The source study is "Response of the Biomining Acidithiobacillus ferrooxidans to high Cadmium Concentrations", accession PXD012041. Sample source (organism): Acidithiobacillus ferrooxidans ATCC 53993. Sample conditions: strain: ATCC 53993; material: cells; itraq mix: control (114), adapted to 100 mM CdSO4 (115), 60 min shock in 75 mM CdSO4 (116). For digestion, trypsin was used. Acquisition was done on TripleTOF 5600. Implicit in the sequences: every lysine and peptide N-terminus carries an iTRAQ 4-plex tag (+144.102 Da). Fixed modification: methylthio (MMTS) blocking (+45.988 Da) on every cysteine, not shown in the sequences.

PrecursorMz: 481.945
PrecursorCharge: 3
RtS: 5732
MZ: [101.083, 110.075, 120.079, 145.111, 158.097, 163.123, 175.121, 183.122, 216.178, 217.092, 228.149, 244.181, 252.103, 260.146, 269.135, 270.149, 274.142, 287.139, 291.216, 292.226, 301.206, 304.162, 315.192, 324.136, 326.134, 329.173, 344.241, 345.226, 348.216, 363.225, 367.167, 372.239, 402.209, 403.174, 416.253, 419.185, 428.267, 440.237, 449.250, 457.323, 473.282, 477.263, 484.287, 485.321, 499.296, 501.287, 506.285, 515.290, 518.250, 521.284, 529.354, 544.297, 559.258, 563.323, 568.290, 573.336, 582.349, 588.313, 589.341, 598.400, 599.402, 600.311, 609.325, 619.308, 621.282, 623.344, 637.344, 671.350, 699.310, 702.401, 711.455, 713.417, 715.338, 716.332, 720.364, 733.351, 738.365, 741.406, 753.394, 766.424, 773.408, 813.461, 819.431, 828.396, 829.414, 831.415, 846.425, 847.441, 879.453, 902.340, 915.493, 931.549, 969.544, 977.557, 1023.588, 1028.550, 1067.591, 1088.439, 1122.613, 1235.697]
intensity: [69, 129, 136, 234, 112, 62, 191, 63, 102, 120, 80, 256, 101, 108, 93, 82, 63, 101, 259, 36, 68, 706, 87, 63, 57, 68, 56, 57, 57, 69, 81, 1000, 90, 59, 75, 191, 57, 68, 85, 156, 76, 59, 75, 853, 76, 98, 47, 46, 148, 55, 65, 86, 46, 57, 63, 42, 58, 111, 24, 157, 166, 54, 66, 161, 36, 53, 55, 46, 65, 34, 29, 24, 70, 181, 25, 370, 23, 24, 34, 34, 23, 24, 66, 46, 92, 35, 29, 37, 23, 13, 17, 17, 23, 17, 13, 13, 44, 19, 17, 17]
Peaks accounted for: y1 = 175.121 | y2 = 304.162 | y3 = 419.185 | y4 = 518.250 | y5 = 619.308 | y6 = 733.351 | y7 = 846.425 | b1 = 244.181 | b2 = 372.239 | b3 = 485.321 | b4 = 598.400 | y2-NH3 = 287.139 | y6-H2O = 715.338 | y6-NH3 = 716.332 | y7-NH3 = 829.414 | a2 = 344.241 | a3 = 457.323 | tag ion = 145.111
Peptide: VQIIINTVDER
Reliability: 99%
Modifications: only the fixed ones
Formula: C60[13C]3H110N17[15N]O20
Intensity explained: 50%
Cleavages seen: 10 of 10
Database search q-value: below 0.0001
From protein: Carbamoyl phosphate synthase large chain (carB, A0A2W1K5Q4)
Neutral mass: 1442.813 Da